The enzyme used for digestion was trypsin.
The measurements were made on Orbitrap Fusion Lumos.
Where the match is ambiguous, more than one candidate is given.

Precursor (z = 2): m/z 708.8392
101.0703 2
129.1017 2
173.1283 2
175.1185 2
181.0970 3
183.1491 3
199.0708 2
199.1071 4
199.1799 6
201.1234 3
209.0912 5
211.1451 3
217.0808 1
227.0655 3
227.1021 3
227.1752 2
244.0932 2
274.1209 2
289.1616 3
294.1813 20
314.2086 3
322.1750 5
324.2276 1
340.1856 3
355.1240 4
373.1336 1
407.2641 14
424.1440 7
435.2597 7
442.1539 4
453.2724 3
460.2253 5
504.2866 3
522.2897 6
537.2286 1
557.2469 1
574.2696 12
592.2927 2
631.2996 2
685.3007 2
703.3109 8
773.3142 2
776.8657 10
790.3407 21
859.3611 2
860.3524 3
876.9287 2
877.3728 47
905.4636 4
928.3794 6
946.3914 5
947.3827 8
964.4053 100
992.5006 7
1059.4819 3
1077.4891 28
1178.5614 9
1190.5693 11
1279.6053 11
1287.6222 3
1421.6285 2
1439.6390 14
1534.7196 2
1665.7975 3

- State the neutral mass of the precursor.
  1415.664 Da [(m/z − 1.00728) × 2].

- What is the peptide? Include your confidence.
  EPLLSSSENGNGGR
Conf.: 99%

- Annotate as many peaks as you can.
  964.41: y10
877.37: y9
1077.49: y11
790.34: y8
574.27: y6
1190.57: y12
947.38: y10-NH3
703.31: y7
435.26: b4-H2O
522.29: b5-H2O
199.18: internal LL-CO
946.39: y10-H2O
322.18: b3-H2O
460.23: y5
209.09: b2-H2O
199.11: a2
1287.62: y13
201.12: internal LS
211.15: internal PL
340.19: b3
860.35: y9-NH3
227.10: b2
289.16: y3
314.21: internal LLS
1059.48: y11-H2O
453.27: b4
183.15: internal PL-CO
227.18: internal LL
244.09: internal EN
859.36: y9-H2O
199.07: internal SE-H2O
173.13: internal LS-CO
685.30: y7-H2O
773.31: y8-NH3
175.12: y1
217.08: internal SE
557.25: y6-NH3
324.23: internal PLL